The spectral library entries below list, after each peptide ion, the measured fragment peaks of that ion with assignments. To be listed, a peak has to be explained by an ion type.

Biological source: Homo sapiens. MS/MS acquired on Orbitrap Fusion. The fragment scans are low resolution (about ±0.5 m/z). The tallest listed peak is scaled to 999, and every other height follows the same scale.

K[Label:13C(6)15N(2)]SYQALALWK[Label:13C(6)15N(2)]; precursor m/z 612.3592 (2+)
• [136.02,279] "Y immonium"
• [137.07,999] "y1-H2O"
• [155.08,452] "y1"
• [159.01,533] "W immonium"
• [341.14,423] "y2"
• [369.23,81] "b3-H2O"
• [454.22,136] "y3"
• [638.35,84] "y5"
• [709.42,126] "y6"
• [770.40,177] "b7"
• [771.36,100] "b7 isotope"
• [837.42,117] "y7"
• [866.46,131] "b8-NH3"
• [883.46,151] "b8"
• [884.43,102] "b8 isotope"
• [1000.50,153] "y8"
• [1087.53,218] "y9"
• [1088.53,113] "y9 isotope"
Estimated confidence: firm, 99%

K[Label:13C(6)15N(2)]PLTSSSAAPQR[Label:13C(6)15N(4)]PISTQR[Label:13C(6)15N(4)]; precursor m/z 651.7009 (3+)
• [185.07,89] "y1"
• [234.08,69] "b2"
• [329.20,95] "b3-H2O"
• [347.15,49] "b3"
• [448.26,21] "b4"
• [600.47,85] "y17-H2O+++"
• [606.37,80] "y17+++"
• [622.43,61] "b6"
• [623.52,32] "b6 isotope"
• [645.84,327] "precursor-H2O+++"
• [709.97,143] "y13++"
• [711.38,93] "y6"
• [712.37,39] "y6 isotope"
• [753.34,181] "y14++"
• [804.10,860] "y15++"
• [860.61,566] "y16++"
• [900.15,116] "y17-H2O++"
• [909.09,999] "y17++"
• [1084.60,86] "y9-H2O"
• [1085.51,46] "y9-H2O isotope"
Estimated confidence: firm, 99%

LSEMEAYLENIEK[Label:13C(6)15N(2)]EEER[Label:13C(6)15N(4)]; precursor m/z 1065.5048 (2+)
• [173.12,94] "a2"
• [183.12,165] "b2-H2O"
• [185.14,295] "y1"
• [201.15,196] "b2"
• [297.11,106] "y2-NH3"
• [312.12,409] "b3-H2O"
• [314.21,311] "y2"
• [330.17,306] "b3"
• [425.18,79] "y3-H2O"
• [433.26,76] "a4"
• [443.20,334] "y3"
• [461.14,137] "b4"
• [562.11,84] "a5"
• [572.20,207] "y4 or b5-H2O"
• [590.18,93] "b5"
• [633.29,90] "a6"
• [643.31,115] "b6-H2O"
• [653.73,94] "y10++"
• [661.29,152] "b6"
• [708.36,316] "y5"
• [709.29,89] "y5 isotope"
• [735.40,162] "y11++"
• [806.34,98] "b7-H2O"
• [819.40,101] "y6-H2O"
• [824.39,126] "b7"
• [837.36,380] "y6"
• [838.37,116] "y6 isotope"
• [901.02,262] "y14++"
• [950.44,216] "y7"
• [965.45,117] "y15++"
• [1046.39,84] "y8-H2O"
• [1047.46,139] "y8-NH3"
• [1056.67,197] "precursor-H2O++"
• [1175.43,123] "y9-H2O"
• [1193.51,992] "y9"
• [1194.51,369] "y9 isotope"
• [1288.55,69] "y10-H2O"
• [1289.56,100] "y10-NH3"
• [1306.52,999] "y10"
• [1307.55,509] "y10 isotope"
• [1469.59,917] "y11"
• [1470.60,522] "y11 isotope"
• [1540.64,618] "y12"
• [1541.66,453] "y12 isotope"
• [1652.68,78] "y13-NH3"
• [1669.63,289] "y13 or b14-H2O"
• [1800.66,93] "y14"
Estimated confidence: firm, 99%